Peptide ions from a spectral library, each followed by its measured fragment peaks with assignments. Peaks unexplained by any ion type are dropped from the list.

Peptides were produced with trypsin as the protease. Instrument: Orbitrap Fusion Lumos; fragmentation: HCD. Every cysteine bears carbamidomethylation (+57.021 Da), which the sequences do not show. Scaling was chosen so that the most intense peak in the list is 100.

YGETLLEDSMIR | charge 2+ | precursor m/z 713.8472
102.055: 11 E immonium
104.053: 6 M immonium
136.076: 86 Y immonium
175.120: 23 y1
187.072: 9 GE internal
187.145: 12 TL-28 internal
193.098: 12 a2
197.129: 5 TL-18 internal
199.181: 11 LL-28 internal
203.103: 5 ET-28 internal
213.088: 12 ET-18 internal
215.140: 12 TL internal
221.093: 41 b2
227.176: 6 LL internal
231.098: 10 ET internal
270.109: 11 GET-18 internal
288.120: 18 GET internal
288.204: 5 y2
322.141: 6 a3
350.136: 27 b3
401.205: 5 GETL internal
419.245: 4 y3
433.174: 15 b4-18
451.184: 14 b4
506.277: 34 y4
536.274: 10 a5
546.258: 8 b5-18
564.269: 6 b5
621.305: 31 y5
732.336: 5 y6-18
750.347: 72 y6
863.431: 100 y7
976.516: 40 y8
1077.563: 32 y9
1206.605: 5 y10
1263.627: 11 y11
How sure: 0.99

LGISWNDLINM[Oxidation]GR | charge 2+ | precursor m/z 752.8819
104.053: 16 M immonium
143.118: 20 a2
159.092: 100 W immonium
171.114: 12 b2
175.120: 23 y1
258.146: 13 GIS internal
284.198: 12 b3
353.220: 11 b4-18
429.222: 11 y4-64
493.221: 27 y4
606.306: 23 y5
655.390: 10 y6-64
719.388: 16 y6
834.417: 23 y7
884.461: 22 y8-64
948.459: 41 y8
1070.539: 11 y9-64
1071.542: 11 y9-64 iso1
1134.541: 12 y9
1157.574: 15 y10-64
1221.574: 16 y10
How sure: 0.99

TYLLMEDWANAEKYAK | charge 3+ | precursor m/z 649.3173
129.103: 10 y1-18
130.087: 4 y1-17
136.076: 13 Y immonium
147.113: 8 y1
159.092: 5 W immonium
199.181: 28 LL-28 internal
201.124: 4 y2-17
217.138: 7 LM-28 internal
218.151: 5 y2
227.176: 12 LL internal
237.124: 100 a2
245.132: 4 LM internal
261.091: 3 ME internal
265.119: 35 b2
376.119: 4 MED internal
378.204: 13 b3
381.215: 4 y3
509.310: 4 y4
598.293: 4 y10^2+
662.814: 10 y11^2+
709.390: 3 y6
728.335: 27 y12^2+
784.878: 27 y13^2+
823.433: 10 y7
841.419: 34 y14^2+
894.470: 11 y8
1080.550: 8 y9
1195.577: 7 y10
1324.620: 6 y11
1455.660: 3 y12
How sure: 0.99

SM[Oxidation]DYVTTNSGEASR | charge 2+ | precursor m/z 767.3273
136.076: 4 Y immonium
171.077: 8 b2-64
175.120: 6 y1
235.075: 31 b2
251.104: 3 DY-28 internal
262.152: 4 y2
263.071: 4 M[Oxidation]D internal
279.099: 4 DY internal
286.104: 9 b3-64
332.092: 5 b3-18
333.189: 8 y3
350.103: 54 b3
378.167: 2 DYV internal
426.135: 4 M[Oxidation]DY internal
449.170: 4 b4-64
485.172: 27 a4
495.156: 4 b4-18
513.167: 21 b4
519.254: 7 y5
548.236: 2 b5-64
584.240: 8 a5
594.225: 3 b5-18
606.286: 11 y6
612.235: 5 b5
703.303: 2 y7-17
720.329: 18 y7
735.331: 2 parent-64^2+
735.832: 3 parent-64^2+ iso1
821.377: 30 y8
904.414: 3 y9-18
905.403: 5 y9-17
922.424: 100 y9
1003.483: 2 y10-18
1004.474: 3 y10-17
1021.493: 43 y10
1184.556: 11 y11
1299.583: 15 y12
How sure: 0.99

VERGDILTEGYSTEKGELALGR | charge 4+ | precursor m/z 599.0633
136.076: 52 Y immonium
175.120: 12 y1
201.124: 11 a2
203.103: 12 TE-28 internal
231.098: 14 TE internal
232.141: 11 y2
345.226: 11 y3
416.263: 18 y4
529.348: 12 y5
537.303: 13 y10^2+
557.270: 29 b5
580.819: 43 y11^2+
594.562: 23 parent-18^4+
594.813: 26 parent-17^4+
662.350: 25 y12^2+
670.354: 73 b6
690.862: 100 y13^2+
715.411: 31 y7
746.381: 15 y14-18^2+
755.383: 50 y14^2+
783.438: 47 b7
805.907: 66 y15^2+
843.506: 12 y8
866.475: 12 b8-18
884.479: 12 b8
How sure: 0.99